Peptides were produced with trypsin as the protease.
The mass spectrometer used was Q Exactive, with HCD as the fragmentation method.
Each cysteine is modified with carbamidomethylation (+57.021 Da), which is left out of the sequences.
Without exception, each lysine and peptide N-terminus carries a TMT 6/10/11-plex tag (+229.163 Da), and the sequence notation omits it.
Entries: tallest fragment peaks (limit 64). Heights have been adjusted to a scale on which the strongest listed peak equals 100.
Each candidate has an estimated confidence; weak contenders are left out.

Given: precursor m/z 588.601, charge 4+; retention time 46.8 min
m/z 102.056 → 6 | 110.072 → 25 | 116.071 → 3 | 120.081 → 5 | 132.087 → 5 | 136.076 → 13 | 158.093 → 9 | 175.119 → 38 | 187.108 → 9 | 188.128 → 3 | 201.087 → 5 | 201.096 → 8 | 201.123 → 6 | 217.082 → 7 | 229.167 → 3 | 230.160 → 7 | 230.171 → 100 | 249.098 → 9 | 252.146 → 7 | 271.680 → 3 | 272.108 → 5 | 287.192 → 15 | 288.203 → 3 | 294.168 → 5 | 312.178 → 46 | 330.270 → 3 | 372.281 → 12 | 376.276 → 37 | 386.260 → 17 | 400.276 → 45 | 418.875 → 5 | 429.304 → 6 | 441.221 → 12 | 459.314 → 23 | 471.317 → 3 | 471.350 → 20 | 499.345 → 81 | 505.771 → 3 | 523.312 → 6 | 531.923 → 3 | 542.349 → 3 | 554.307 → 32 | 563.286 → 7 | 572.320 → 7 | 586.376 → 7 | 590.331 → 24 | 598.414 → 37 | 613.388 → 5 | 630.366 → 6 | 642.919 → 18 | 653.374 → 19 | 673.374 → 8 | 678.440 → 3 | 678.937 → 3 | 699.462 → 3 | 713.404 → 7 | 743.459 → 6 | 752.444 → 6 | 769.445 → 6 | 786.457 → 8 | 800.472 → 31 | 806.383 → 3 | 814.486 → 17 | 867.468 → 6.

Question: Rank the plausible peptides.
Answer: GLVVTDIKAEDVVLEHR
Chance of being right: 0.99

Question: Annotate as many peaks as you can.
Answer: 230.171 intact tag, 499.345 b3, 312.178 y2, 400.276 b2, 175.119 y1, 598.414 b4, 554.307 y4, 800.472 b11++, 110.072 imm H, 471.350 a3, 653.374 y5, 642.919 b8++, 814.486 b6, 287.192 b1, 441.221 y3, 372.281 a2, 158.093 y1-NH3, 673.374 internal-KAED, 217.082 internal-TD, 586.376 internal-DIK, 102.056 imm E, 752.444 y6, 201.123 internal-VT, 867.468 y7, 429.304 internal-KA, 769.445 y11++, 201.087 internal-AE, 294.168 y2-H2O, 678.937 b9++ 13C, 699.462 b5, 678.440 b9++

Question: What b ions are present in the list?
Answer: b1, b2, b3, b4, b5, b6, b8, b9 and b11.

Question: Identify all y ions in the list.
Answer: y1, y2, y3, y4, y5, y6, y7 and y11.

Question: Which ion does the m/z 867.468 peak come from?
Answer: The peak at m/z 867.468 is y7: the last 7 residues (DVVLEHR), charge 1+.

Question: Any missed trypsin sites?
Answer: Missed cleavages: 1; C-terminal to K8.